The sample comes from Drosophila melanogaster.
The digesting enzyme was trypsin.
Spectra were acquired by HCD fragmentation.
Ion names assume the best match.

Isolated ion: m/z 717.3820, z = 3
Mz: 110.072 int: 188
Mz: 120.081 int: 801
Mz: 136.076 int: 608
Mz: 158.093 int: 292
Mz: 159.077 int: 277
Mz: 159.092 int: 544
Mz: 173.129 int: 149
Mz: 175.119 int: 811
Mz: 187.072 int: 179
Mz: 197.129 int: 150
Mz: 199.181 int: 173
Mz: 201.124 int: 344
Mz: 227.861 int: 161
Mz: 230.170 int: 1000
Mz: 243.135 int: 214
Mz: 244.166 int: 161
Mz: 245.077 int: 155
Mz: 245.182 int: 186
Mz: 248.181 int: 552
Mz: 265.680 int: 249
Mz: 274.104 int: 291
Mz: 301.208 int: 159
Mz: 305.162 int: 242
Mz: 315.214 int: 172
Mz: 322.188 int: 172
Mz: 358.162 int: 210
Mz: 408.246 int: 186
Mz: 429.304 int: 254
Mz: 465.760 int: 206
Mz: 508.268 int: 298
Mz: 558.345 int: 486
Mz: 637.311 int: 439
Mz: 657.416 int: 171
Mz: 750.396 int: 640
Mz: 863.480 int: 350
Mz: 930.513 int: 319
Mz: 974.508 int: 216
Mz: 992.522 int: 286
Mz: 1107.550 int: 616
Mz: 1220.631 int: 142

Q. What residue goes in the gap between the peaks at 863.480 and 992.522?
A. The peaks are 129.042 apart, matching glutamate (E) with residue mass 129.043.

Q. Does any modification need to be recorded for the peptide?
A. Yes. On the peptide: a TMT 6/10/11-plex tag on K2.

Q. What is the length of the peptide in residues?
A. Residue count: 16.

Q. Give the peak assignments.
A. 120.081 imm. F; 158.093 y1-NH3; 159.077 internal TG; 159.092 imm. W; 173.129 internal VT-CO; 175.119 y1; 201.124 internal VT; 230.170 intact tag; 243.135 internal EL; 245.077 internal DE; 274.104 internal TGD; 305.162 y2-NH3; 322.188 y2; 358.162 internal IDE; 408.246 b6++; 429.304 b2; 465.760 b7++; 508.268 y3; 558.345 b3; 637.311 y4; 657.416 b4; 750.396 y5; 863.480 y6; 930.513 b7; 974.508 y7-H2O; 992.522 y7; 1107.550 y8; 1220.631 y9

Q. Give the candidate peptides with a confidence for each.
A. AK(+229.16)EVTGDIDELLEWFR 0.99

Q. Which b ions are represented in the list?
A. b2, b3, b4, b6 and b7.

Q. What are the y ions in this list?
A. y1, y2, y3, y4, y5, y6, y7, y8 and y9.